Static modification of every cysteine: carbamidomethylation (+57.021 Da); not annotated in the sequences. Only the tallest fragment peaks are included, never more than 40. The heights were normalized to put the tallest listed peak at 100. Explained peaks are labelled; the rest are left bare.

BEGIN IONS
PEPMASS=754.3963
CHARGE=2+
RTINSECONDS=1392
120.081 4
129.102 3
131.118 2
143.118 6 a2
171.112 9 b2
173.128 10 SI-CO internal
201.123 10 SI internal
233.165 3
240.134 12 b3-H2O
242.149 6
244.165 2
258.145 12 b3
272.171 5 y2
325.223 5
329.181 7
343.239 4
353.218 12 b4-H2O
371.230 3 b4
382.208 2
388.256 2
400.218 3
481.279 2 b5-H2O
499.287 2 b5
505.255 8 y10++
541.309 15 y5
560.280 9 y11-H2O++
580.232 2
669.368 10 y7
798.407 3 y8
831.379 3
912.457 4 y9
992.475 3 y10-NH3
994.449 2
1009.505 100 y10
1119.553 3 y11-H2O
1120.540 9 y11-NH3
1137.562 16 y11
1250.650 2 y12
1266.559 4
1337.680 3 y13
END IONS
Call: AVSIQPNEGAPTAPR, probability 99%
Mods: none
Formula: C64H106N20O22
Calculated monoisotopic mass: 1506.7791 Da
Precursor mass error: -0.7 ppm
Intensity explained: 84%
Bonds covered: 9 of 14
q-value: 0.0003
Residues whose order the peaks leave open: A1-V2, G9-A10, P11-A13, P14-R15
Another precursor seems to contribute: LQSGQYGCCPLPK, 2+, precursor 754.35. Ions: b2 242.149, y2 244.165, b3 329.181, y7 831.379, y8 994.449, y11 1266.559

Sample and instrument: The sample was digested using trypsin. Fragmentation was carried out by HCD.